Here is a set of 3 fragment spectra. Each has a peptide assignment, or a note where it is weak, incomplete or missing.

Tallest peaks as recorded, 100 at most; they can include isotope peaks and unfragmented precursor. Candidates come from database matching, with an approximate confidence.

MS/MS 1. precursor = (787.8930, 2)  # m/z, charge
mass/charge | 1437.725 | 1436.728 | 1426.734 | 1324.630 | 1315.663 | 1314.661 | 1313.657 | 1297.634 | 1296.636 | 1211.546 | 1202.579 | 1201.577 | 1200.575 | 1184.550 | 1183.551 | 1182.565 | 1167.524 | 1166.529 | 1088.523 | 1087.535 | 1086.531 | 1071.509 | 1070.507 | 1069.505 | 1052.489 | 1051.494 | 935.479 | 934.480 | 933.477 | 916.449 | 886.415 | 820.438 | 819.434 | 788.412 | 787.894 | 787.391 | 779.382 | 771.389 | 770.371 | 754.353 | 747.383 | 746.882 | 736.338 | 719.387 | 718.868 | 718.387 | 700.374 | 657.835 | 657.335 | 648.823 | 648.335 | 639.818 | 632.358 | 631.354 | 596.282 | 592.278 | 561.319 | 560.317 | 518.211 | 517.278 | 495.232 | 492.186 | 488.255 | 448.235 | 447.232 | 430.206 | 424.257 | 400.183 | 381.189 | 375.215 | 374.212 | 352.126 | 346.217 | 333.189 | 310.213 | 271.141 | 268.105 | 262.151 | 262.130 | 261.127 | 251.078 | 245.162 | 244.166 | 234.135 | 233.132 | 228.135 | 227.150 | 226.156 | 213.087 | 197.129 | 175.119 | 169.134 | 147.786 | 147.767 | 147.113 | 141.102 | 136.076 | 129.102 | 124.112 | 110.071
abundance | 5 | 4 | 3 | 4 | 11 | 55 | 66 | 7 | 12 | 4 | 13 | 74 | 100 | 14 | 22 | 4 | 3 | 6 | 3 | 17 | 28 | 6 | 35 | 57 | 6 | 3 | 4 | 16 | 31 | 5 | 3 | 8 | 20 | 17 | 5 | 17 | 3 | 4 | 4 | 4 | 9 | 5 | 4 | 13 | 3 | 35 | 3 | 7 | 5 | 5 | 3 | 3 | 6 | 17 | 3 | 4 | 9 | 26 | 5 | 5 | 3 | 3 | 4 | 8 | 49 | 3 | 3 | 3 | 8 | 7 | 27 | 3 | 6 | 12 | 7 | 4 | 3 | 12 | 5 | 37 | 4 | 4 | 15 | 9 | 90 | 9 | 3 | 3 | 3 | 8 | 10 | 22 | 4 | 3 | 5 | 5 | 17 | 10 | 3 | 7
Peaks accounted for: none
Potential peptides: unidentified

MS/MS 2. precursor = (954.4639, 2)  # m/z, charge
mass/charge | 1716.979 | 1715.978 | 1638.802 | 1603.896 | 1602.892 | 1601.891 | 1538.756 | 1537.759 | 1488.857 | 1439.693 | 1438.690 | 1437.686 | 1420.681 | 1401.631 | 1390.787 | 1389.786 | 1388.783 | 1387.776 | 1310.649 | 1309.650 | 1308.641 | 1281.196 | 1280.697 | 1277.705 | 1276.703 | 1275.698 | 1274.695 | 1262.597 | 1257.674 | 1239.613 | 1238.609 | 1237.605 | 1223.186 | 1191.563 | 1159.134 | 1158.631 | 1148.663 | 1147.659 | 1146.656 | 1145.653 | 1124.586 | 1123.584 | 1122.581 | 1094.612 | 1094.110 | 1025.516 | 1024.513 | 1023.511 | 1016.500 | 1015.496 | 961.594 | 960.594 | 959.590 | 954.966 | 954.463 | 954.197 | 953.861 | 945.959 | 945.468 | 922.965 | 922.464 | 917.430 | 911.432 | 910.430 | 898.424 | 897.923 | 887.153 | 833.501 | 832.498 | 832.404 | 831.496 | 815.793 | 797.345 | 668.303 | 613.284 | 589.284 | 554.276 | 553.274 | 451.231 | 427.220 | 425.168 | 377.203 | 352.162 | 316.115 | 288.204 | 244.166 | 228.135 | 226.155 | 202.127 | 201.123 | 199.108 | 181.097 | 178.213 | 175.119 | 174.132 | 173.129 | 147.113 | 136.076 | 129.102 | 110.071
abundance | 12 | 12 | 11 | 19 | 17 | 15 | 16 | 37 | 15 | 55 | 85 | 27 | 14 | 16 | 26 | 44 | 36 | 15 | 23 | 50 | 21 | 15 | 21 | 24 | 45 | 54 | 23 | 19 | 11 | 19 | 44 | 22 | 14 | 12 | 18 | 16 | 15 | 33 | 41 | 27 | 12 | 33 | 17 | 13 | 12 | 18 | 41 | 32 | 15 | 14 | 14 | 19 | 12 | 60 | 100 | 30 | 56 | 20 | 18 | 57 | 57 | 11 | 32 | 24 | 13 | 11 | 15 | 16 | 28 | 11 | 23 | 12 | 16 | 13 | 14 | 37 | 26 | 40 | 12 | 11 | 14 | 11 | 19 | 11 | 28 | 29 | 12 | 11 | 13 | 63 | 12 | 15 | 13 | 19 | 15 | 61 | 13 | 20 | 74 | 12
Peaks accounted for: none
Potential peptides: unknown

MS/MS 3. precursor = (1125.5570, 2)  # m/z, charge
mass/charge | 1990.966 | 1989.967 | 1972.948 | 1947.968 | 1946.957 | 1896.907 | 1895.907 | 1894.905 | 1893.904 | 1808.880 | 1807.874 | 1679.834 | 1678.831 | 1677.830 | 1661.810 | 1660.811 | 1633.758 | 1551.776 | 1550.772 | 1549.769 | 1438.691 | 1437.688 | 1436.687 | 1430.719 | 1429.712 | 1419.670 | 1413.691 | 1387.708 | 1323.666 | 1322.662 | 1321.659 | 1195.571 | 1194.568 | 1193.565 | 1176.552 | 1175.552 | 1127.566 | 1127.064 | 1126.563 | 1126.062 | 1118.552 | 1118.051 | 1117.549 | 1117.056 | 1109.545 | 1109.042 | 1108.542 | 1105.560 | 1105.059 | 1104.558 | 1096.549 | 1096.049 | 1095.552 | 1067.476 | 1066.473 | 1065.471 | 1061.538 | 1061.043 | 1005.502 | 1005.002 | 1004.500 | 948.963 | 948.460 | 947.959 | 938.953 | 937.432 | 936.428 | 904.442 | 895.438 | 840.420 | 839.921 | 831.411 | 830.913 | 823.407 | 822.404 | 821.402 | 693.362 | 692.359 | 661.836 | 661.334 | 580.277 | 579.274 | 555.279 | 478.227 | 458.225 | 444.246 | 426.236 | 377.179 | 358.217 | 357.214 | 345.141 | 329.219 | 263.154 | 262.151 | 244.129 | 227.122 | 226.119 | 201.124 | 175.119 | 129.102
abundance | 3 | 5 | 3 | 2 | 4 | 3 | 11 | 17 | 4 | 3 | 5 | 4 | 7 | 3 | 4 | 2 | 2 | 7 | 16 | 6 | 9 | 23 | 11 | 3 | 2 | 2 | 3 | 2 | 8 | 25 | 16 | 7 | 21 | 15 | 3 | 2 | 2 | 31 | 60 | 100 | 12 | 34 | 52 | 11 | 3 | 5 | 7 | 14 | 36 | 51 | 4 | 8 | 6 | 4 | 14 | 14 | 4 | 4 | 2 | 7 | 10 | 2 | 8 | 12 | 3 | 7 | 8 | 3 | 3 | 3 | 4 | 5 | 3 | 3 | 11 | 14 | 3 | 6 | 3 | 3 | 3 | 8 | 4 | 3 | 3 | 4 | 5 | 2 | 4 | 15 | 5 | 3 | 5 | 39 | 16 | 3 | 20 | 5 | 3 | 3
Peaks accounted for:
m/z 175.119: y(1) +R
m/z 262.151: y(2) +S
m/z 377.179: y(3) +D
m/z 478.227: y(4) +T
m/z 579.274: y(5) +T
m/z 692.359: y(6) +I
m/z 821.402: y(7) +E
m/z 936.428: y(8) +D
m/z 1065.471: y(9) +E
m/z 1193.565: y(10) +K
m/z 1321.659: y(11) +K
m/z 661.334: y(11) 2+
m/z 1436.687: y(12) +D
m/z 1549.769: y(13) +L
m/z 1678.831: y(14) +Q[Deamidated]
m/z 839.921: y(14) 2+
m/z 1807.874: y(15) +E
m/z 904.442: y(15) 2+
m/z 1894.905: y(16) +S
m/z 947.959: y(16) 2+
m/z 1004.500: y(17) 2+ +I
m/z 1061.043: y(18) 2+ +I
m/z 1429.712: b(12)
m/z 1175.552: y(10)-H2O
m/z 1176.552: y(10)-NH3
m/z 1419.670: y(12)-NH3
m/z 1660.811: y(14)-H2O
m/z 1661.810: y(14)-NH3
m/z 830.913: y(14)-H2O 2+
m/z 831.411: y(14)-NH3 2+
m/z 895.438: y(15)-H2O 2+
m/z 938.953: y(16)-H2O 2+
m/z 1989.967: y(17)-H2O
m/z 1117.056: prec-NH3 2+
m/z 201.124: int(IS)
m/z 244.129: int(DK)
m/z 357.214: int(LDK)
m/z 263.154: y(2) isotope
m/z 358.217: int(LDK) isotope
m/z 580.277: y(5) isotope
m/z 661.836: y(11) 2+ isotope
m/z 693.362: y(6) isotope
m/z 822.404: y(7) isotope
m/z 823.407: y(7) 2nd isotope
m/z 840.420: y(14) 2+ isotope
m/z 937.432: y(8) isotope
m/z 948.460: y(16) 2+ isotope
m/z 948.963: y(16) 2+ 2nd isotope
m/z 1005.002: y(17) 2+ isotope
m/z 1005.502: y(17) 2+ 2nd isotope
m/z 1061.538: y(18) 2+ isotope
m/z 1066.473: y(9) isotope
m/z 1067.476: y(9) 2nd isotope
m/z 1194.568: y(10) isotope
m/z 1195.571: y(10) 2nd isotope
m/z 1322.662: y(11) isotope
m/z 1323.666: y(11) 2nd isotope
m/z 1430.719: b(12) isotope
m/z 1679.834: y(14) isotope
m/z 1808.880: y(15) isotope
m/z 1895.907: y(16) isotope
m/z 1896.907: y(16) 2nd isotope
m/z 1990.966: y(17)-H2O isotope
Potential peptides:
#1 [Acetyl]-SIISEQ[Deamidated]LDKKEDEITTDSR (prob. 90%)
Matched intensity: 45%

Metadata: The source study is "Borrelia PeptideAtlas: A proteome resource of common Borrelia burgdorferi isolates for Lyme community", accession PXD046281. This sample is of Borreliella burgdorferi origin. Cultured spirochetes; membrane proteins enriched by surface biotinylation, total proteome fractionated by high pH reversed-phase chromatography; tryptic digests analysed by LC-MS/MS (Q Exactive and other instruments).